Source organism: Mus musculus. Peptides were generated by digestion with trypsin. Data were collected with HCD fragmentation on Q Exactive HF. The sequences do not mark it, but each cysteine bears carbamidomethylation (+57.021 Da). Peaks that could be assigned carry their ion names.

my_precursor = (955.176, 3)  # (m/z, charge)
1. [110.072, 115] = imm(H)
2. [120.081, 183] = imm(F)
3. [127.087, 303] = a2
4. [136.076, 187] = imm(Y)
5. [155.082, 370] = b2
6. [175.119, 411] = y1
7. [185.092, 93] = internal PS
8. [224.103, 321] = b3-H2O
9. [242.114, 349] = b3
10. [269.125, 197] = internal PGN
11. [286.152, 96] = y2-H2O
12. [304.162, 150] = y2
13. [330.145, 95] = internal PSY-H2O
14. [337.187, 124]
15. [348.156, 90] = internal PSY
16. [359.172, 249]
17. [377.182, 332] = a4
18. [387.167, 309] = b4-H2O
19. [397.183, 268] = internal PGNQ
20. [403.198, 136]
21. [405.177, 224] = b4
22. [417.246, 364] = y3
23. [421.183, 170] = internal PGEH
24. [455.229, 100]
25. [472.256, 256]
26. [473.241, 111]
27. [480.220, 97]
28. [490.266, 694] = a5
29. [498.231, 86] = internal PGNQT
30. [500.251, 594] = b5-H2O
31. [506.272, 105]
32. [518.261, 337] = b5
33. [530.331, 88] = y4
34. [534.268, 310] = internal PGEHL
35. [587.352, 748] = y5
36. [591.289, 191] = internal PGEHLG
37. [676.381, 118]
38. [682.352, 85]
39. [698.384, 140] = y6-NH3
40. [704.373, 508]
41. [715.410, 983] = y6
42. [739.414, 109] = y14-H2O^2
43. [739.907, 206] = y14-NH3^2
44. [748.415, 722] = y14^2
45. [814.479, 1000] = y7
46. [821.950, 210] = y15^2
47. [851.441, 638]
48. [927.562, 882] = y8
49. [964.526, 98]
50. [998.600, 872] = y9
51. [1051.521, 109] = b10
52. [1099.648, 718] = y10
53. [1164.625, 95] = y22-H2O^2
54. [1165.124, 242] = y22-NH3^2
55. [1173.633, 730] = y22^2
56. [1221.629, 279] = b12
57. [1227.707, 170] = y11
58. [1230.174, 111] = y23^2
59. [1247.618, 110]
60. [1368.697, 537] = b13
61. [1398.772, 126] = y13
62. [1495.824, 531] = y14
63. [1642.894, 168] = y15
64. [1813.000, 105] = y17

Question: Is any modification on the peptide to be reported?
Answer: None.

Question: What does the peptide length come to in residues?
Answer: It has 27 residues.

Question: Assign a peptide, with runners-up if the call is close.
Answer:
1. GPSYLPGEHLGIFPGNQTALVQGILER (99%)

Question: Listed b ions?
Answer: b2, b3, b4, b5, b10, b12 and b13.

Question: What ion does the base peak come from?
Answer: Peak m/z 814.479 -> y7: the last 7 residues (VQGILER), charge 1+.